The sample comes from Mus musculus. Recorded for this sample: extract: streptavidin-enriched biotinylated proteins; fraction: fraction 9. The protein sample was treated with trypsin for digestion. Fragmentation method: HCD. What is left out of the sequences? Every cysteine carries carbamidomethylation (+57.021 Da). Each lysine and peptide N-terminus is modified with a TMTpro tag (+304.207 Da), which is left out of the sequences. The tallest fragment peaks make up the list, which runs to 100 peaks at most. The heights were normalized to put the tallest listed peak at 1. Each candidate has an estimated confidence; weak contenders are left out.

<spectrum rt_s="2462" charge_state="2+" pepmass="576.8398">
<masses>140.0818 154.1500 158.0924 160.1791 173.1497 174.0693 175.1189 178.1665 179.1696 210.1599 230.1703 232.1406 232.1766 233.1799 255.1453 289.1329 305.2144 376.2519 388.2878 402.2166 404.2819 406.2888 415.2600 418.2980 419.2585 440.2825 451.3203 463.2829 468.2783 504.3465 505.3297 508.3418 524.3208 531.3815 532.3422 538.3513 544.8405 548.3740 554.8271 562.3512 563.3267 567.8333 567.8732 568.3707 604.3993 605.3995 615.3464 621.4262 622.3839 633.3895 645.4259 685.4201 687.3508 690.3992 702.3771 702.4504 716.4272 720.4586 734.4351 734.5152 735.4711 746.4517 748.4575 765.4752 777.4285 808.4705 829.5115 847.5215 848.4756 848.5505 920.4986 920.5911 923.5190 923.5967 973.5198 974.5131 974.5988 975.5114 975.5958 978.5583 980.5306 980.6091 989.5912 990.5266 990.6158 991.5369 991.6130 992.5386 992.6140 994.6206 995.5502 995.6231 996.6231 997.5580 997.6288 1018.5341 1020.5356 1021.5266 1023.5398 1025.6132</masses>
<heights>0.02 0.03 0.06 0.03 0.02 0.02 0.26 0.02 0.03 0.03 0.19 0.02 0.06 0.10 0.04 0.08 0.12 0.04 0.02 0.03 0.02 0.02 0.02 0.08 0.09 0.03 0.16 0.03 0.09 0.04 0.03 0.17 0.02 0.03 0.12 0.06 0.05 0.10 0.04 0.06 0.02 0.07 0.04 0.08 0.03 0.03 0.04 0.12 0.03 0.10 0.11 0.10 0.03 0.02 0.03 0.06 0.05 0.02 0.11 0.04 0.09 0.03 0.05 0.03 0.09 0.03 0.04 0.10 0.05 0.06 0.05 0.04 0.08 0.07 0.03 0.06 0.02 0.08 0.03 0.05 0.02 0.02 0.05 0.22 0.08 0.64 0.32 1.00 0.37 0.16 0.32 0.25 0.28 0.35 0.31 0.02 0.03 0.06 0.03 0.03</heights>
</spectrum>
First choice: ASVATLMR, high
Modified residues: only the fixed ones; Chemical formula: C43[13C]7H90N12[15N]2O14S; Calculated monoisotopic mass: 1151.6657 Da; Mass error: -0.6 ppm; Explained intensity: 14%; Bond coverage: 7 of 7
Fragment ions: y1-NH3 (158.0924), y1 (175.1189), y2-NH3 (289.1329), cleaved tag (305.2144), b1 (376.2519), y3-NH3 (402.2166), b2 (463.2829), b3 (562.3512), precursor-H2O++ (567.8333), b4 (633.3895), y6 (690.3992), b5-H2O (716.4272), b5 (734.4351), y7 (777.4285), b6-H2O (829.5115), b6 (847.5215), b7 (978.5583)